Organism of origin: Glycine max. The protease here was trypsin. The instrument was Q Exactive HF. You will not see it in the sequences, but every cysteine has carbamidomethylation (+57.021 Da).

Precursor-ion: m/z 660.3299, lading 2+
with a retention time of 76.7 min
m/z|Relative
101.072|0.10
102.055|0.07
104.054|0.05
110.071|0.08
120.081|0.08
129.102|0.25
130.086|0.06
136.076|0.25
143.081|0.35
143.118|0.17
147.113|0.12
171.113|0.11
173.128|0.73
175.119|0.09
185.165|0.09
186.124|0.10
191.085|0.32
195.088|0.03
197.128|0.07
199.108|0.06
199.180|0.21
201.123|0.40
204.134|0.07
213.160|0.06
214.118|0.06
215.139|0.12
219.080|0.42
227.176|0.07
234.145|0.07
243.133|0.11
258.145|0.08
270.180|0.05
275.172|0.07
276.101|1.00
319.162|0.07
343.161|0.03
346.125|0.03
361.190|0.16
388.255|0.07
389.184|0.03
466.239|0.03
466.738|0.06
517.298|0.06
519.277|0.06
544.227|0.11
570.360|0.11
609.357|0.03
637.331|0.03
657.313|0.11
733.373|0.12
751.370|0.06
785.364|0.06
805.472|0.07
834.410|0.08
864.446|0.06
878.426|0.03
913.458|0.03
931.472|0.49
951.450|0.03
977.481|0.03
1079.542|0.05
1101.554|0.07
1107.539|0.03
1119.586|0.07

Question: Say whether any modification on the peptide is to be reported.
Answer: No, there is none to report.

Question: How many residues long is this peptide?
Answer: Its length is 12 residues.

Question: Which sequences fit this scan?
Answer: SMGLPTSEELQK (0.99)

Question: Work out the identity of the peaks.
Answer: 101.072 is imm Q | 102.055 is imm E | 104.054 is imm M | 129.102 is y1-H2O | 130.086 is y1-NH3 | 147.113 is y1 | 191.085 is a2 | 219.080 is b2 | 258.145 is y2-NH3 | 275.172 is y2 | 276.101 is b3 | 346.125 is int(SEE) | 361.190 is a4 | 388.255 is y3 | 389.184 is b4 | 466.239 is y8(2+) | 517.298 is y4 | 544.227 is int(PTSEE) | 657.313 is int(PTSEEL) | 733.373 is y6 | 913.458 is y8-H2O | 931.472 is y8

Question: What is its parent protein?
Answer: CS domain-containing protein (LOC100813799, C6TKE3), residues 268 to 279; the same sequence is also encoded elsewhere (other genes: 1).